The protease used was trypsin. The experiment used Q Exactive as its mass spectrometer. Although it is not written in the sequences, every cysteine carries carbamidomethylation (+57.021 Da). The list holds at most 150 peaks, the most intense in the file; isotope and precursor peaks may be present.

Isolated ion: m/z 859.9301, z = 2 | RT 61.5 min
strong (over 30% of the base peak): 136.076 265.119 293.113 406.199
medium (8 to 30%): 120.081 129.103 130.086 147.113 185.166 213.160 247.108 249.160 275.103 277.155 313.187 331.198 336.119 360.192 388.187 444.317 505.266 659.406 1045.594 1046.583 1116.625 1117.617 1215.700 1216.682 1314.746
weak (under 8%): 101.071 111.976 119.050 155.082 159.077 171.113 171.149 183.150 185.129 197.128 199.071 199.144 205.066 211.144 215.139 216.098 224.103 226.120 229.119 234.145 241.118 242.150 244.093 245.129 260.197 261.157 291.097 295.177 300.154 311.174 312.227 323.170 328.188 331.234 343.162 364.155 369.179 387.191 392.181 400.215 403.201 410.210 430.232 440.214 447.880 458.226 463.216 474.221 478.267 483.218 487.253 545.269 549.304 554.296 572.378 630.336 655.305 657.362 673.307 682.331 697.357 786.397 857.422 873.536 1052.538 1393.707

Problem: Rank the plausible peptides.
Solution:
  GDYLYGM(ox)LQIAFPSK 98%

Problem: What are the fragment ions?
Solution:
101.071,Q immonium
120.081,F immonium
129.103,y1-H2O
130.086,y1-NH3
136.076,Y immonium
147.113,y1
234.145,y2
313.187,y3-H2O
331.198,y3
336.119,b3
392.181,int. DYL
403.201,int. AFPS
478.267,y4
549.304,y5
554.296,y10 2+
Likely interfering peptide: EYIVVAGDTLSQIALK, 2+, precursor 860.48. Ions: y2 260.197, b2 293.113, y3 331.234, b3 406.199, y4 444.317, b4 505.266, y5 572.378, y6 659.406, y8 873.536, y10 1045.594, y11 1116.625, y12 1215.700